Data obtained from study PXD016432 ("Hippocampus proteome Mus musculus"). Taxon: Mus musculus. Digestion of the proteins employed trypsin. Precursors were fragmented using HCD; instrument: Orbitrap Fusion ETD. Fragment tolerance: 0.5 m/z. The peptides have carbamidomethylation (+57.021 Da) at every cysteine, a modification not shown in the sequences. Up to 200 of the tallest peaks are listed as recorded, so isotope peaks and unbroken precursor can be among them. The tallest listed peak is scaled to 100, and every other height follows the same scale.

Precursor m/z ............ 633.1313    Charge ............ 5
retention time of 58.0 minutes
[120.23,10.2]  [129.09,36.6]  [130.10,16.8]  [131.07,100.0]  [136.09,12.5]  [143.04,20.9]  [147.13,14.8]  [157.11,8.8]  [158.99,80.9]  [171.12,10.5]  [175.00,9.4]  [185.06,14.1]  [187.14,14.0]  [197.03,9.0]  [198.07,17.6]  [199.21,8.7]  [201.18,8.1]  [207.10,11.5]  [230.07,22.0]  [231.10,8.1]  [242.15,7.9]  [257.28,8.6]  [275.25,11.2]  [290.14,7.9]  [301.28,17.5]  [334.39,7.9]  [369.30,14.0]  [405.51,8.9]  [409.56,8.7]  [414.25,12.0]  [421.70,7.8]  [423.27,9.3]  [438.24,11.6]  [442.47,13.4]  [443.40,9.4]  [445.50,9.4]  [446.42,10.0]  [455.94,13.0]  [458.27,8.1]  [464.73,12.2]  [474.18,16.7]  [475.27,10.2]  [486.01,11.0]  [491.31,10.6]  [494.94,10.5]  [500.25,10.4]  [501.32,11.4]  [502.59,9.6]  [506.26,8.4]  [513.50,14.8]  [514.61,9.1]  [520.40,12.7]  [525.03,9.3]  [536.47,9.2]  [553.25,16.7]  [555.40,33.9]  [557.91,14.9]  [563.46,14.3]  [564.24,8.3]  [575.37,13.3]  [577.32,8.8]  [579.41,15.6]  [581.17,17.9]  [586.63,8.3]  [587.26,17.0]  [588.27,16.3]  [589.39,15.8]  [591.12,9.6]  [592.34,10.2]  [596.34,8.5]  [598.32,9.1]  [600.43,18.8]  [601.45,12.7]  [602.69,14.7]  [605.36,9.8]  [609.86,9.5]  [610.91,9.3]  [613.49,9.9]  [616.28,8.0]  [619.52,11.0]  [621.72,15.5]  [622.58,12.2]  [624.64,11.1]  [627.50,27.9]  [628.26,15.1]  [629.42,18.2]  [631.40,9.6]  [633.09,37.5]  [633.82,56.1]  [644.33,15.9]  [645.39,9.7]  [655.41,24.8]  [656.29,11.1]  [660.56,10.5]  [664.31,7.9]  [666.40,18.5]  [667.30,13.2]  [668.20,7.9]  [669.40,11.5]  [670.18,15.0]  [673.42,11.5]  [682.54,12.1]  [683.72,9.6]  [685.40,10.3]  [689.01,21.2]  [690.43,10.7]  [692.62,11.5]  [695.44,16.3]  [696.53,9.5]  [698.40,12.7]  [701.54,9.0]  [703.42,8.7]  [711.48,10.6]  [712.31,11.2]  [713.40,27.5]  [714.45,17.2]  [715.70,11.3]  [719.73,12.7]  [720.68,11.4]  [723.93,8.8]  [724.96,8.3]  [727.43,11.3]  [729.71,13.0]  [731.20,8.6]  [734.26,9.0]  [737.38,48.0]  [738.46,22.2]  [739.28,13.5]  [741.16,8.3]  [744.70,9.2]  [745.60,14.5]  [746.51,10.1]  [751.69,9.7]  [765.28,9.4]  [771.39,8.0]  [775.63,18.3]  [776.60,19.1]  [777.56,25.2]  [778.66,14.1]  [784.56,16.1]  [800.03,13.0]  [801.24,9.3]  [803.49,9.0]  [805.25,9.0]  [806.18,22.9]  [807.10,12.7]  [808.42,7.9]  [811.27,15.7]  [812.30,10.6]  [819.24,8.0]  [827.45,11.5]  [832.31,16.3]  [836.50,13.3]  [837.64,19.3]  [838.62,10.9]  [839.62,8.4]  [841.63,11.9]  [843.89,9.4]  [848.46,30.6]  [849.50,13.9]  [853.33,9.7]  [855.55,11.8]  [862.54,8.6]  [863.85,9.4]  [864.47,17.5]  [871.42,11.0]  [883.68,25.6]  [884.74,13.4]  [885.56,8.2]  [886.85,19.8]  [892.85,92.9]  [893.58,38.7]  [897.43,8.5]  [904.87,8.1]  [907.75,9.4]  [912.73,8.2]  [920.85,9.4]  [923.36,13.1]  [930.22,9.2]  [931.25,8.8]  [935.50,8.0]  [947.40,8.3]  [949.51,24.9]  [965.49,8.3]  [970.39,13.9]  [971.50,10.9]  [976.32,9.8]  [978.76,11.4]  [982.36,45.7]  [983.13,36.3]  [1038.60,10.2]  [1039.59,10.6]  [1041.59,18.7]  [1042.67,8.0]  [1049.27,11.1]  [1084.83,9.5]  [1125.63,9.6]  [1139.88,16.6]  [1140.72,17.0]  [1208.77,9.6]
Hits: {"SAASGIPYHSEVPVSLKEAICEVALDYKK": "99%"}
Modifications: only the fixed ones
Monoisotopic mass: 3160.6115 Da
Intensity explained: 19%
Bond coverage: 14 of 28
Protein match: Spectrin beta chain, non-erythrocytic 1 (Sptbn1, Q62261)
Species: Mus musculus
Observed mass: 3160.620 Da
Peak identities: y1-H2O (129.09), a2 (131.07), immonium Y (136.09), y1 (147.13), b2 (158.99), b3 (230.07), y2 (275.25), y3 (438.24), y4 (553.25), y5 (666.40), y6 (737.38), y6 iso1 (738.46), y7 (836.50), b17++ (862.54), y23+++ (892.85), y8 (965.49), y17++ (982.36), y9 (1125.63)